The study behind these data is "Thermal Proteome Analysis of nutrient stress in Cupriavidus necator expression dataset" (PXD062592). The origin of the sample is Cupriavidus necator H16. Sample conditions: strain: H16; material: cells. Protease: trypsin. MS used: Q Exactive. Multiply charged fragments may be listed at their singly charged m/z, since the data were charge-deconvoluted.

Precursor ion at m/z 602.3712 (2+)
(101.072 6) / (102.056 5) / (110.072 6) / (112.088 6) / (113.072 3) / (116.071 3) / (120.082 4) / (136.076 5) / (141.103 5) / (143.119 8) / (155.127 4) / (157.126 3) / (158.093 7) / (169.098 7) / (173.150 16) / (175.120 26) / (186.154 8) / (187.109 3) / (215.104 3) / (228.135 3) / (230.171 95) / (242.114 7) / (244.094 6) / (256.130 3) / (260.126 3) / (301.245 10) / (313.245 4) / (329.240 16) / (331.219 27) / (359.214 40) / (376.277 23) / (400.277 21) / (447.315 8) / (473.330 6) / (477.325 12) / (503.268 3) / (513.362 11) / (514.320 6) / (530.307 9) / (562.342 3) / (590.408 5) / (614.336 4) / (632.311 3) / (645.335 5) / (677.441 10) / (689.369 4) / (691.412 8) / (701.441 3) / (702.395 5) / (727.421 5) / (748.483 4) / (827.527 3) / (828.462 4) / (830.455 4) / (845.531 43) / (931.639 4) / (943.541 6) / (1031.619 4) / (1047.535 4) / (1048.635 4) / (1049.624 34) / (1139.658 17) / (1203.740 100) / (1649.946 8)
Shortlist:
#1 (+229.16)-EPASLTK(+229.16) (secure, 99%)
Modified residues: a TMT 6/10/11-plex tag on the N-terminus and a TMT 6/10/11-plex tag on K7
Precursor error: +0.2 ppm
Explained intensity: 52%
Backbone bonds with an ion: 6 of 6
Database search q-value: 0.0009
Protein: serine-type D-Ala-D-Ala carboxypeptidase (dac, Q0KEW8)
Organism: Cupriavidus necator
Neutral mass: 1202.728 Da
Peptide ends: one end was not made by the enzyme
Residues whose order the peaks leave open: none
Identified fragments: E immonium = 102.056, tag ion = 230.171, int(PAS) = 256.130, a1 = 331.219, b1 = 359.214, y1 = 376.277, y2 = 477.325, y3 = 590.408, b4 = 614.336, y4 = 677.441, b5 = 727.421, y5 = 748.483, y6-H2O = 827.527, b6 = 828.462, y6 = 845.531, p = 1203.740